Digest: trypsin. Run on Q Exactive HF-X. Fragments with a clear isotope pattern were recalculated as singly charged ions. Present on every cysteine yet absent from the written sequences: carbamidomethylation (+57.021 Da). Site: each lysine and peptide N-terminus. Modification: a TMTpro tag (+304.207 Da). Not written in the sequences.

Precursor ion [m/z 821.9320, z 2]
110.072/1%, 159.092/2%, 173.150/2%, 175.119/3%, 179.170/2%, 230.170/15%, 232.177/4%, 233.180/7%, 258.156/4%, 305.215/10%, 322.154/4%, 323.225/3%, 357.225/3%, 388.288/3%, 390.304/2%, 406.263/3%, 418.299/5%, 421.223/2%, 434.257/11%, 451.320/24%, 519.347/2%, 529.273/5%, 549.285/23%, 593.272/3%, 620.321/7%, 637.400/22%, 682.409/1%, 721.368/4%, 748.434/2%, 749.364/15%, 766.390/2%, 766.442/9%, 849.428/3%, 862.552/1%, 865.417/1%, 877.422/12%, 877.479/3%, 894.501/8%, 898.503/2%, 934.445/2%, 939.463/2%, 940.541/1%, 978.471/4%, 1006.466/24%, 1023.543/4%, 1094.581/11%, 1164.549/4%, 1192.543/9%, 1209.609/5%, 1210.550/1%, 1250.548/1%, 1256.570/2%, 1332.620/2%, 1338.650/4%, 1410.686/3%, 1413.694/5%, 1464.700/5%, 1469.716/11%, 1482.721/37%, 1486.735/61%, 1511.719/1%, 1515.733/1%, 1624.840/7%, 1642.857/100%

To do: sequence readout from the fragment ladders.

Precursor neutral mass is 1641.849 Da (m/z 821.9320, charge state 2+).

y ions in order from the C-terminus, measured from water plus a proton (19.018):
y1 451.320: +432.302 = K(+304.21)
y2 637.400: +186.080 = W
y3 766.442: +129.042 = E
y4 894.501: +128.059 = Q
y5 1023.543: +129.042 = E
y6 1094.581: +71.038 = A
y7 1209.609: +115.028 = D
Taking the last y ion from MH+ leaves 433.25 = E with the terminal +304.21

With a proton (1.007) as the starting point, the b ladder from the N-terminus reads:
b1 434.257: +433.250 = E with the terminal +304.21
b2 549.285: +115.028 = D
b3 620.321: +71.036 = A
b4 749.364: +129.043 = E
b5 877.422: +128.058 = Q
b6 1006.466: +129.044 = E
b7 1192.543: +186.077 = W
Interval from the last b ion to the full peptide (MH+ less H2O): 432.30 = K(+304.21)

We match the spectrum to EDAEQEWK, calculated mass 1641.850 Da.

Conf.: 99%
Identified fragments:
  1642.857 p
  1006.466 b6
  451.320 y1
  549.285 b2
  637.400 y2
  749.364 b4
  877.422 b5
  1094.581 y6
  434.257 b1
  305.215 tag ion
  766.442 y3
  1192.543 b7
  894.501 y4
  620.321 b3
  1209.609 y7
  1164.549 a7
  721.368 a4
  978.471 a6
  1023.543 y5
  877.479 y4-NH3
  406.263 a1
  849.428 a5
  748.434 y3-H2O
  159.092 imm(W)